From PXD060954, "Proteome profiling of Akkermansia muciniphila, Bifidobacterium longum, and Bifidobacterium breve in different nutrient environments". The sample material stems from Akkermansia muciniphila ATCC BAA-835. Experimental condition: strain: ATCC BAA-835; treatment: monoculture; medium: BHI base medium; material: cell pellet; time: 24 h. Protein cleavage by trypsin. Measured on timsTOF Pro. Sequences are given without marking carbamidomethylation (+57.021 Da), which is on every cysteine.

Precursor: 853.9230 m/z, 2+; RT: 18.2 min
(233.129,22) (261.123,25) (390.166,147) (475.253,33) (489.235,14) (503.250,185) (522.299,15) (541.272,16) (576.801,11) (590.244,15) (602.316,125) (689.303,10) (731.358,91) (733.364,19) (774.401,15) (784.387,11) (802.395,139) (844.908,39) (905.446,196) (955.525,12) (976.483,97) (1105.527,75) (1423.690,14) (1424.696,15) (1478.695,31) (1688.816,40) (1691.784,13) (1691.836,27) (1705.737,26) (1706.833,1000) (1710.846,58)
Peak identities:
522.299 → y4
905.446 → y8
976.483 → y9 +A
1105.527 → y10 +E
261.123 → b2 +PY
390.166 → b3 +E
503.250 → b4 +I
602.316 → b5 +V
731.358 → b6 +E
802.395 → b7 +A
784.387 → b7-H2O
233.129 → a2
475.253 → a4
774.401 → a7
844.908 → precursor-H2O^2
1706.833 → precursor
Call: PYEIVEAPNGDAYIR
Estimated probability: 99%
Other contenders: n/a
Chemical formula: C77H115N19O25 | Backbone bonds with an ion: 7 of 14 | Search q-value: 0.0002 | Protein match: Chaperone protein DnaK (dnaK, B2UKV6) | Measured neutral mass: 1705.831 Da | Peptide ends: one end was not made by the enzyme | Stretches of unproven order: P1-Y2, P8-D11, A12-R15